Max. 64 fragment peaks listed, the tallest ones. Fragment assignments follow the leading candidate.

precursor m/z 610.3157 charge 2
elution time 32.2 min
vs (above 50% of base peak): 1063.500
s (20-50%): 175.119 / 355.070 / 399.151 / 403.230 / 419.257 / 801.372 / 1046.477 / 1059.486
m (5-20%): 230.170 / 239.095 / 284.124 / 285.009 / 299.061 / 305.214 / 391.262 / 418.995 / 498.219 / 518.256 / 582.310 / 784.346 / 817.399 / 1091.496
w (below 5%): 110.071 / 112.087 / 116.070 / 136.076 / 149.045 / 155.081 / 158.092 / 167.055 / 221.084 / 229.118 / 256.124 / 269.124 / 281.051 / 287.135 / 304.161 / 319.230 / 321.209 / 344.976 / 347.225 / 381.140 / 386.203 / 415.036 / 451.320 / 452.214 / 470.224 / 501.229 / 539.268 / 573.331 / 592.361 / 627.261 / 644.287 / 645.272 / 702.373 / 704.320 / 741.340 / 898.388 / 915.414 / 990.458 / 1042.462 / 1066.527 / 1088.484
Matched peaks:
y1 175.119
y2 304.161
y3 403.230
y4 518.256
y6 704.320
y7 801.372
b1 419.257
b3 573.331
b4 702.373
b5 817.399
y1-NH3 158.092
y2-NH3 287.135
y3-NH3 386.203
y4-NH3 501.229
y7-NH3 784.346
a1 391.262
PGE internal 284.124
PGED internal 399.151
PGEDV internal 498.219
PGEDVE internal 627.261
imm R-NH3 112.087
whole tag 305.214
Likeliest peptide: [+304.2071]-NPGEDVER
Confidence: secure, 99%
PTMs: a TMTpro tag on the N-terminus
Formula: C44[13C]7H83N13[15N]2O19
Precursor mass error: +0.3 ppm
Explained intensity: 41%
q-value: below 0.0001
Source protein: ATP-dependent RNA helicase DDX55 (Ddx55, Q6ZPL9)
Residues: 122-129
Species: Mus musculus
Order taken from the database: none

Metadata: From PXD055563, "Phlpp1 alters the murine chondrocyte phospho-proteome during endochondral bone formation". Organism: Mus musculus. Recorded for this sample: material: chondrocytes; extract: total protein (unenriched); fraction: 05. For digestion, trypsin was used. For these measurements the instrument was Orbitrap Fusion Lumos.